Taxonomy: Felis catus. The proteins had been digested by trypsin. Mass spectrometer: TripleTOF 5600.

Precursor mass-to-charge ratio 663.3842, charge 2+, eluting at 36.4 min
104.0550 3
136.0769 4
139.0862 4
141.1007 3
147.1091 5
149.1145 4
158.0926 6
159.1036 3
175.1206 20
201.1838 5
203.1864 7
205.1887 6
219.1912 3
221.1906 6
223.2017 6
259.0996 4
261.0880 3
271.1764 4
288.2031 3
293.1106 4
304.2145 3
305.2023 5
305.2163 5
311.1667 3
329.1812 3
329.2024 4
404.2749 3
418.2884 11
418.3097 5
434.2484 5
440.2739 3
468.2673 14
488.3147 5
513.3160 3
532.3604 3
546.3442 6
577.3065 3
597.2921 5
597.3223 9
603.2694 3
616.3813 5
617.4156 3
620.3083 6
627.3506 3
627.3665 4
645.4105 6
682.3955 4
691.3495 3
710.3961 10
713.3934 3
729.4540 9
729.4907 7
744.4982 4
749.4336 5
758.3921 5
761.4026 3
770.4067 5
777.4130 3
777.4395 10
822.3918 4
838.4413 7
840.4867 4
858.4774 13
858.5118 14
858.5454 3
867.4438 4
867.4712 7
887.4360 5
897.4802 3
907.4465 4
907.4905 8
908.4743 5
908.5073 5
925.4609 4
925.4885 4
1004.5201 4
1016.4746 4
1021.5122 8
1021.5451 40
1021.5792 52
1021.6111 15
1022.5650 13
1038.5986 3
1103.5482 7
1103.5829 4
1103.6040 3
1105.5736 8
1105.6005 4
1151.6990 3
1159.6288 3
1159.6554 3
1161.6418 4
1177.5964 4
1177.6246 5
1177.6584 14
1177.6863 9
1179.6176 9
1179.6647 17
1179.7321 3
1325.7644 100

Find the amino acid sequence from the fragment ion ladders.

The precursor's neutral mass is 1324.754 Da, given m/z 663.3842 and charge 2+.

y fragments, read from the C-terminus, starting with one water and one proton (19.018):
y1 175.1206: +156.1028 = R
y2 288.2031: +113.0825 = L/I
y4 488.3147: +200.1116 = possibly L/I + S, or T + V
y5 616.3813: +128.0666 = Q
y6 729.4540: +113.0727 = L/I
y7 858.5118: +129.0578 = E
From the last y ion to the intact peptide (MH+): 467.25 = Y with the terminal +304.21

b ions in order from the N-terminus, measured from a proton (1.007):
b1 468.2673: +467.2600 = Y with the terminal +304.21
b2 597.3223: +129.0550 = E
b3 710.3961: +113.0738 = L/I
b5 925.4885: +215.0924 = possibly N + T, or Q + S
The whole peptide (MH+ - H2O) lies 382.26 above the last b ion, matching a gap that this step does not resolve

The complement of y 488.3147 lies 87.03 from b 925.4885: S
The complement of y 288.2031 lies 113.08 from b 925.4885: L/I

The match is (itraq8)-YELQSILR (calculated mass 1324.766 Da). The masses do not tell L from I, so that choice is not read from the ladders.

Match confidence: firm
Ion assignments:
precursor	1325.7644
b(6)-NH3	1021.5451
y(1)	175.1206
b(1)	468.2673
y(7)	858.5118
b(3)	710.3961
y(6)	729.4540
b(2)	597.3223
b(5)-H2O	907.4905
y(1)-NH3	158.0926
b(5)-NH3	908.4743
y(4)	488.3147
y(5)	616.3813
y(2)-NH3	271.1764
b(5)	925.4885
Y immonium	136.0769
y(7)-H2O	840.4867
a(3)	682.3955
a(1)	440.2739
int. LQS	329.1812
y(2)	288.2031